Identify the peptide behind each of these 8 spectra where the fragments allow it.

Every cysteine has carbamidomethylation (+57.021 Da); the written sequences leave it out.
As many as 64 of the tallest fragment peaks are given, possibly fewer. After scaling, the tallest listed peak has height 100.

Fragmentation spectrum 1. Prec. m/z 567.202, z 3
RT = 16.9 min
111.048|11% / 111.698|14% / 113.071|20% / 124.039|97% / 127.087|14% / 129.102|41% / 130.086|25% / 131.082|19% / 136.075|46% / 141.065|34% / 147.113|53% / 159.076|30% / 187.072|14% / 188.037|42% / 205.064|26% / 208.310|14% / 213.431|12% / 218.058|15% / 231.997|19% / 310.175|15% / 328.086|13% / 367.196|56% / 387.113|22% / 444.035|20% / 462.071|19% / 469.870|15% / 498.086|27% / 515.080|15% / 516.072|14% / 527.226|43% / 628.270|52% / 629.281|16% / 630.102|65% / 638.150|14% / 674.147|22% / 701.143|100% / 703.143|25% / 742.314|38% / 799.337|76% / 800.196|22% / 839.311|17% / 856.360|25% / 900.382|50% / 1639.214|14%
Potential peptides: {"GM[Oxidation]GEADAVTGNTCGYK + an iron(III) ion in place of three protons (+52.911 Da) (site open)": "90%"}
Assignments:
y1-H2O: 129.10
y1-NH3: 130.09
int TG-CO: 131.08
imm(Y): 136.08
b2-CH4SO: 141.07
y1: 147.11
int TG: 159.08
int AD: 187.07
b2: 205.06
int CG: 218.06
y2: 310.18
y3: 367.20
b4: 444.04
b5: 515.08
y4: 527.23
y5: 628.27
b6: 630.10
b7: 701.14
y6: 742.31
y7: 799.34
b8: 800.20
y8: 900.38

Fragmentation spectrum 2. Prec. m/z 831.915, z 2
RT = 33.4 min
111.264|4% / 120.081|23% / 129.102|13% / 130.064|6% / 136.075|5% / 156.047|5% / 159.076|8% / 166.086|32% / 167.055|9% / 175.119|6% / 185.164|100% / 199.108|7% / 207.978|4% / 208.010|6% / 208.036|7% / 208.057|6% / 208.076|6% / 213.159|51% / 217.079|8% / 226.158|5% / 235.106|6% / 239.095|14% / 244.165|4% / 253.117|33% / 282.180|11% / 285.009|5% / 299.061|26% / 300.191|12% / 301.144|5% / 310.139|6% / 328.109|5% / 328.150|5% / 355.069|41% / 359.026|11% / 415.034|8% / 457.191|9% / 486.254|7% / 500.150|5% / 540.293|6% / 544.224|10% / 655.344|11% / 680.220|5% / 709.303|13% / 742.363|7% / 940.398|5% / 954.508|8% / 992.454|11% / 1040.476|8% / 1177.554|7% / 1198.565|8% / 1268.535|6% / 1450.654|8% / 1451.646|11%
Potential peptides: {"LVSADGKPVSPTEESF": "90%"}
Assignments:
imm(F): 120.08
int SA: 159.08
y1: 166.09
a2: 185.16
int PT: 199.11
b2: 213.16
int ES: 217.08
y2-H2O: 235.11
y2: 253.12
b3-H2O: 282.18
b3: 300.19
int PTE-H2O: 310.14
int PTE: 328.15
int PTEE: 457.19
b5: 486.25
int PTEES: 544.22
y6: 709.30
y9: 992.45
y14: 1450.65
y14 isotope: 1451.65

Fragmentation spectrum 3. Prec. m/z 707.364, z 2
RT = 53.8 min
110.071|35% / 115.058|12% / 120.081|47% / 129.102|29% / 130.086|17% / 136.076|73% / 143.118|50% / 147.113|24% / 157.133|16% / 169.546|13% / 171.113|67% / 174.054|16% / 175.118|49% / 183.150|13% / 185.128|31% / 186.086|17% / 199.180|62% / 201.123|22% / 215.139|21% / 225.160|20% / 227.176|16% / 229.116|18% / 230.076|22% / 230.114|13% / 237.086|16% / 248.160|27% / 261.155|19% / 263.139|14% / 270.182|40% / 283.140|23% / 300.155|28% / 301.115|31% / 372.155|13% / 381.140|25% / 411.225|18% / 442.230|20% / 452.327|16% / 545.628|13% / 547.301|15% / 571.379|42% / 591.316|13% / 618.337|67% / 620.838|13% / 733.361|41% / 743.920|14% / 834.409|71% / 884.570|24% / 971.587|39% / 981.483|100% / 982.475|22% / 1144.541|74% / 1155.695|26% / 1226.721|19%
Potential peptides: {"GLVYFTDAMLQR": "99%"}
Assignments:
imm(F): 120.08
imm(Y): 136.08
a2: 143.12
b2: 171.11
y1: 175.12
int VY: 263.14
b3: 270.18
y4: 547.30
y5: 618.34
y6: 733.36
y7: 834.41
y8: 981.48
y9: 1144.54

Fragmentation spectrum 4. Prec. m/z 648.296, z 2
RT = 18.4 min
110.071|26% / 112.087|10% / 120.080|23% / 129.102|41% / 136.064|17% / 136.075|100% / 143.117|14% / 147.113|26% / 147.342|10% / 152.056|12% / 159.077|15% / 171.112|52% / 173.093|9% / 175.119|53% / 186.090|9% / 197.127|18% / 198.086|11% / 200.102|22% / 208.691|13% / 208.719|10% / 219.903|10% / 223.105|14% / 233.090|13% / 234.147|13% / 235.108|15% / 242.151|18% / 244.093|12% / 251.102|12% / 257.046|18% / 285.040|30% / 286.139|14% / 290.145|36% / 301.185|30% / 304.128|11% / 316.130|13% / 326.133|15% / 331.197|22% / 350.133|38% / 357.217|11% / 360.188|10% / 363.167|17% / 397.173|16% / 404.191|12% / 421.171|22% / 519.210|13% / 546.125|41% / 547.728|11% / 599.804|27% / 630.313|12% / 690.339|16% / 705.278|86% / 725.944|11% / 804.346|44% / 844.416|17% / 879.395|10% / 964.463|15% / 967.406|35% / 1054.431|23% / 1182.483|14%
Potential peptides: {"LGASYVGENN[Deamidated]DR": "70%", "LGASYVGEN[Deamidated]NDR": "25%"}
Localization is not certain.
Assignments, assuming the first:
imm(R-NH3): 112.09
imm(Y): 136.08
a2: 143.12
b2: 171.11
y1: 175.12
b3: 242.15
int VGE: 286.14
y2: 290.15
y4: 519.21
b7-H2O: 630.31
y6: 705.28
y7: 804.35
y8: 967.41
y9: 1054.43
y11: 1182.48

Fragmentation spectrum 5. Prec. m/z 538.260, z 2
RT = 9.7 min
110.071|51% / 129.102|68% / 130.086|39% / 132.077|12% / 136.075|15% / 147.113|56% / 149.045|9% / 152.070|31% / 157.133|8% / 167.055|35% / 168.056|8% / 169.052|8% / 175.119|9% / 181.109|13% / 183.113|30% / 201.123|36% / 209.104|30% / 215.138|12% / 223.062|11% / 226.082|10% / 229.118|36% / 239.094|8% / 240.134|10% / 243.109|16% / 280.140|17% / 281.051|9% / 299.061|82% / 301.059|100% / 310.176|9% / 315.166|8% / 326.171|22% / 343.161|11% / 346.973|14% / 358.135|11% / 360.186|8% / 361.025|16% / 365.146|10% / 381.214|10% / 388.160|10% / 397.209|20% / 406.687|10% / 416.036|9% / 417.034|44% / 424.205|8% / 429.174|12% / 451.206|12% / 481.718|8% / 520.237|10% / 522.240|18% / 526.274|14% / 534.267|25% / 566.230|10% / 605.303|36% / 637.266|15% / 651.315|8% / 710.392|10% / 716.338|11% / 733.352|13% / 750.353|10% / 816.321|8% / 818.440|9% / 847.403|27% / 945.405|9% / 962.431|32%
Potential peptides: {"LDNQAH[Oxidation]AYK": "30%"}
Assignments:
imm(H): 110.07
y1-H2O: 129.10
y1-NH3: 130.09
imm(Y): 136.08
y1: 147.11
a2: 201.12
b2: 229.12
y2: 310.18
a3: 315.17
b3: 343.16
int DNQ: 358.14
y3: 381.21
int H[Oxidation]AY: 388.16
y7++: 424.21
int DNQA: 429.17
y8++: 481.72
y4: 534.27
y5: 605.30
y6-NH3: 716.34
y7: 847.40
y8-NH3: 945.41
y8: 962.43

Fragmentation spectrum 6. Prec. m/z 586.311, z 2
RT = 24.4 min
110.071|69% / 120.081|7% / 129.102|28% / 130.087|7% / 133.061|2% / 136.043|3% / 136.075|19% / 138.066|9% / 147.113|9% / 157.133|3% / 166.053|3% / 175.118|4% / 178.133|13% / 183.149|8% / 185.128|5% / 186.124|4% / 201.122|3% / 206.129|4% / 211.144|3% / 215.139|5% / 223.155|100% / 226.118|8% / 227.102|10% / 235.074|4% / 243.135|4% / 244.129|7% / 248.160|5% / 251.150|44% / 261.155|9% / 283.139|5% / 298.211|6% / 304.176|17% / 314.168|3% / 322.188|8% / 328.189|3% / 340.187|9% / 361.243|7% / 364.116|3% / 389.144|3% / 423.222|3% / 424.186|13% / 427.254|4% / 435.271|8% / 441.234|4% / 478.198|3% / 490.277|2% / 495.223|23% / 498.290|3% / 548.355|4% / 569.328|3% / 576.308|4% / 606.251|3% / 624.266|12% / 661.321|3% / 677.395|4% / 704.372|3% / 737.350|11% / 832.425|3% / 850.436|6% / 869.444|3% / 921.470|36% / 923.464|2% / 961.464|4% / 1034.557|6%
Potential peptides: {"HIALLEAM[Dioxidation]NK": "90%"}
Assignments:
imm(H): 110.07
y1-H2O: 129.10
y1-NH3: 130.09
y1: 147.11
int IA-CO: 157.13
int IA: 185.13
int LE-CO: 215.14
a2: 223.16
int AM[Dioxidation]: 235.07
int LE: 243.14
y2-NH3: 244.13
b2: 251.15
y2: 261.16
int IAL: 298.21
b3-H2O: 304.18
int LEA: 314.17
b3: 322.19
int EAM[Dioxidation]: 364.12
y3: 424.19
int ALLE: 427.25
b4: 435.27
y4-NH3: 478.20
y4: 495.22
b5: 548.36
y5-H2O: 606.25
y5: 624.27
b6: 677.40
y6: 737.35
y7-H2O: 832.43
y7: 850.44
y8: 921.47
y9: 1034.56

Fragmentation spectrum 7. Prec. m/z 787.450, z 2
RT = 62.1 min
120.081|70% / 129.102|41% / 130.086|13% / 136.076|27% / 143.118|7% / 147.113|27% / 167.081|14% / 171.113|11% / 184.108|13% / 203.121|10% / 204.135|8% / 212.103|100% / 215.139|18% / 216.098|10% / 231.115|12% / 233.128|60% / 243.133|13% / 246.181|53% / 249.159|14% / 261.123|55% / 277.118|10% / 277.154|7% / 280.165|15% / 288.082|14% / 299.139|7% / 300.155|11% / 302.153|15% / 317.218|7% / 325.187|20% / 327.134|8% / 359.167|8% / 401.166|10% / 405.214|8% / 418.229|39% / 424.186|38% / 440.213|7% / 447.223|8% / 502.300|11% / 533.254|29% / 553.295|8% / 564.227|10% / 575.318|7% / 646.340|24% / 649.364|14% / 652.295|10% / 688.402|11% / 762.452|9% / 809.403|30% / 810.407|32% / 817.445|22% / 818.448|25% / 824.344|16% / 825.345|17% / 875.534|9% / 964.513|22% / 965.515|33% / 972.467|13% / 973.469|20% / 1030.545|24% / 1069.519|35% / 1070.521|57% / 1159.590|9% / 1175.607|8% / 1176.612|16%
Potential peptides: {"EITNLQLLFGQLGK": "95%"}
Assignments:
imm(F): 120.08
y1-H2O: 129.10
y1-NH3: 130.09
y1: 147.11
y2: 204.14
a2: 215.14
b2: 243.13
y3: 317.22
b4-H2O: 440.21
y5: 502.30
b5-H2O: 553.30
y6: 649.36
y7: 762.45
y8: 875.53

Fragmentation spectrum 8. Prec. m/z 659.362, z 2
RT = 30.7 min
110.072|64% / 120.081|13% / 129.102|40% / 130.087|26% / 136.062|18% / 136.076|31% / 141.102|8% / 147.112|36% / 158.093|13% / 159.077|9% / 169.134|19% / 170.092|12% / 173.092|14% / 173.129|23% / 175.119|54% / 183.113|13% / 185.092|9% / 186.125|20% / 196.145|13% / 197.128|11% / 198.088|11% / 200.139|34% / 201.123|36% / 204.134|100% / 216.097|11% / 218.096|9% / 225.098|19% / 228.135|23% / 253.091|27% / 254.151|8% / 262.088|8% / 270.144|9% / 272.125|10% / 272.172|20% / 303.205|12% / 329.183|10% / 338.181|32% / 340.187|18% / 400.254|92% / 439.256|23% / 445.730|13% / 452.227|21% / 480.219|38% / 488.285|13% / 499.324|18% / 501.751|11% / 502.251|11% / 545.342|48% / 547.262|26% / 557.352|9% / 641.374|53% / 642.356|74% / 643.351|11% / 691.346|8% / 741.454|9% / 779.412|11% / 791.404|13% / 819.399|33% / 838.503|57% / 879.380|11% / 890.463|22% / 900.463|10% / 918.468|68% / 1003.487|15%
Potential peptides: {"NLDHPIEVPVGK": "99%"}
Assignments:
imm(H): 110.07
y1-H2O: 129.10
y1-NH3: 130.09
y1: 147.11
int VP-CO: 169.13
y2-H2O: 186.13
int VP: 197.13
a2: 200.14
y2: 204.13
int DH-CO: 225.10
b2: 228.14
int DH: 253.09
int PVG: 254.15
y3: 303.21
int PIE: 340.19
y4: 400.25
int PIEV: 439.26
a4: 452.23
b4: 480.22
y9++: 488.29
y5: 499.32
y7: 741.45
a7: 791.40
b7: 819.40
y8: 838.50
b8-H2O: 900.46
b8: 918.47

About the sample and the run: Proteolytic enzyme: trypsin. Fragmentation: HCD; instrument: Q Exactive.